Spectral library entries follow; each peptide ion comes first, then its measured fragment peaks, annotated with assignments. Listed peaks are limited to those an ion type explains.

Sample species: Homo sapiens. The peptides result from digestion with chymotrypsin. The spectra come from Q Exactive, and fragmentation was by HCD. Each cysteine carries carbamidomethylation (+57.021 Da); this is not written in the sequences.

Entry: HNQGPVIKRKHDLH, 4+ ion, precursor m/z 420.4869
  156.077 75 "y1+"
  190.587 16 "b3++"
  219.098 11 "b4++"
  252.109 17 "b2+"
  269.160 38 "y2+"
  349.545 7 "y8+++"
  362.156 6 "b3-H2O+"
  380.167 9 "b3+"
  384.189 8 "y3+"
  414.919 18 "y10+++"
  416.232 19 "precursor-NH3++++"
  416.480 9 "precursor-NH3++++ isotope"
  437.189 100 "b4+"
  467.272 26 "y7++"
  470.933 17 "b12+++"
  514.627 11 "y13+++"
  515.304 10 "y8-NH3++"
  523.815 61 "y8++"
  571.329 7 "b10-NH3++"
  573.348 19 "y9++"
  573.851 22 "y9++ isotope"
  621.871 12 "y10++"
  633.309 10 "b6+"
  650.378 11 "y11++"
Probability correct: 99%